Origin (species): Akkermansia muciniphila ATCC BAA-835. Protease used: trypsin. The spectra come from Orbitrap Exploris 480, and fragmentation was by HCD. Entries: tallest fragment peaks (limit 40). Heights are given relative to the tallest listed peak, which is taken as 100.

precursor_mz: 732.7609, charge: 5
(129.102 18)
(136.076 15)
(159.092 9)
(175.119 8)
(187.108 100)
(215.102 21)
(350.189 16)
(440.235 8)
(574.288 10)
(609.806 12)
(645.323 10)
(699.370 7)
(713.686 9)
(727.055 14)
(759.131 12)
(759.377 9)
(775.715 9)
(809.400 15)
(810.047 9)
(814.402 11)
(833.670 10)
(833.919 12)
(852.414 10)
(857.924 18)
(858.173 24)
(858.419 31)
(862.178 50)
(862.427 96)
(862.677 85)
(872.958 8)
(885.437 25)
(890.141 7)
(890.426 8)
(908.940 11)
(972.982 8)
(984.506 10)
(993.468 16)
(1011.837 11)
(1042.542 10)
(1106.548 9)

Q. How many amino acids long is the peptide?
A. 32 residues long.

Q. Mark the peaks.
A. 175.119 y1, 440.235 y3, 699.370 y5, 350.189 y5^2+, 814.402 y6, 885.437 y7, 984.506 y8, 574.288 y9^2+, 609.806 y10^2+, 645.323 y11^2+, 908.940 y16^2+, 713.686 y19^3+, 775.715 y20^3+, 809.400 y21^3+, 215.102 b2, 993.468 b9, 1106.548 b10, 858.419 b15^2+, 972.982 b17^2+, 187.108 a2, 136.076 imm. Y, 159.092 imm. W

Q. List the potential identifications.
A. DVDNALHEVIQTWGHKTPEEAAAYVADMKQHR (firm)

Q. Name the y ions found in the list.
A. y1, y3, y5, y6, y7, y8, y9, y10, y11, y16, y19, y20 and y21.

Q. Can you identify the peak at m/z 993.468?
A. At m/z 993.468 the ion is b9, which denotes the first 9 residues (DVDNALHEV), charge 1+.

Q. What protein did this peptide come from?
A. assimilatory sulfite reductase (NADPH) (Amuc_0631, B2UPJ1), residues 338 to 369.

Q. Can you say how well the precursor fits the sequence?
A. Calculated m/z: 732.7590; error: +2.6 ppm.